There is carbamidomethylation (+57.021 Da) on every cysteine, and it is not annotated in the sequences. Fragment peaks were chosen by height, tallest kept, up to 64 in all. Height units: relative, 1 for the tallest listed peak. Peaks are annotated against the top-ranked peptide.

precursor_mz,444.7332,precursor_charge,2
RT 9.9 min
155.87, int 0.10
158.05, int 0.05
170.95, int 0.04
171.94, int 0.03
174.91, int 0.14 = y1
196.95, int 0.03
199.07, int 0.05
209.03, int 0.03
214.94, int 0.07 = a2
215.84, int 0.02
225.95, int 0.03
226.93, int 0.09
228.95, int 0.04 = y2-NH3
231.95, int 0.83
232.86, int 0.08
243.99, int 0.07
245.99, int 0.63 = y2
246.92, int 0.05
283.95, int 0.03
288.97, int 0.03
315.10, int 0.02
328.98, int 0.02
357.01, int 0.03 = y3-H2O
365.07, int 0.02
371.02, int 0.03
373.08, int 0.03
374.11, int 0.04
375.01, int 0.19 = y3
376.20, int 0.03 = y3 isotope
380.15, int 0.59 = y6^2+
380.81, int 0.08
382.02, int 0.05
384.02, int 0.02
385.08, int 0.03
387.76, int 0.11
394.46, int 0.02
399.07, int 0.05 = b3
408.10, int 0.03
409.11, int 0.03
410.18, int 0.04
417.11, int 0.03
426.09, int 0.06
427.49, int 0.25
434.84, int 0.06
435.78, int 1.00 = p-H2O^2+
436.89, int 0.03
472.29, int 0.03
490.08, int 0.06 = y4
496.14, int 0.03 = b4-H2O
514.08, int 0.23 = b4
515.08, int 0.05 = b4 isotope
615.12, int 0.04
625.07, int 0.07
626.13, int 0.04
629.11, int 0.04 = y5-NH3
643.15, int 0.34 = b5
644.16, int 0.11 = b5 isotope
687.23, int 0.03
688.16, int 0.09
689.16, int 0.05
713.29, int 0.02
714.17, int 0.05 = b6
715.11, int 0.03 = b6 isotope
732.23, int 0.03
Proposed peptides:
  ELRDEAR: fairly confident
Modifications: none
Elemental formula: C35H61N13O14
Precursor error: +6.5 ppm
Share of listed intensity explained: 56%
Bond coverage: 5 of 6
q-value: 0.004

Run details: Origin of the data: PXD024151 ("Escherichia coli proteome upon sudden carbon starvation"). Biological source: Escherichia coli. The study compares the proteome of Escherichia coli in exponential growth in LB with cells that were suddenly shifted to carbon-free M9 salts for 4 hours. Each condition has two biological replicates, analysed label-free. Experimental condition: material: cells. Digested with trypsin. The instrument was LTQ Orbitrap Elite, and the fragmentation method was CID. MS2 resolution: low (0.5 m/z tolerance).